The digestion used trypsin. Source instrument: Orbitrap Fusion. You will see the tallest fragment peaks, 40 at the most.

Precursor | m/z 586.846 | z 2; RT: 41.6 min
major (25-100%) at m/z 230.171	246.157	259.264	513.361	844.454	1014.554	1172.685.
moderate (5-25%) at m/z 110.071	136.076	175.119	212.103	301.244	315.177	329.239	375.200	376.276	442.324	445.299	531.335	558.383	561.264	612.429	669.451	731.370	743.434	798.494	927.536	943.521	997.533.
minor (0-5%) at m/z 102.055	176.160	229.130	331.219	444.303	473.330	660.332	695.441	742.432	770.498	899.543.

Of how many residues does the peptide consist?
Residues: 9.

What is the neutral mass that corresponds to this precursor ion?
From (m/z − 1.00728) × 2 we get 1171.677 Da.

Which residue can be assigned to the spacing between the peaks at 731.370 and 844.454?
Measured gap 113.084 versus residue mass 113.084: a match to leucine or isoleucine (L/I).

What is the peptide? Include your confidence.
(+229.16)-VLAVGEEAR
ID confidence: 0.99

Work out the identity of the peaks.
Imm-E (102.06), y1 (175.12), y2-NH3 (229.13), whole tag (230.17), y2 (246.16), a1 (301.24), b1 (329.24), y3 (375.20), b2 (442.32), b3 (513.36), y5 (561.26), b4 (612.43), y6 (660.33), b5 (669.45), y7 (731.37), a6 (770.50), b6 (798.49), y8 (844.45), a7 (899.54), b7 (927.54), precursor (1172.69)

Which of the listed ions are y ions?
y1, y2, y3, y5, y6, y7 and y8.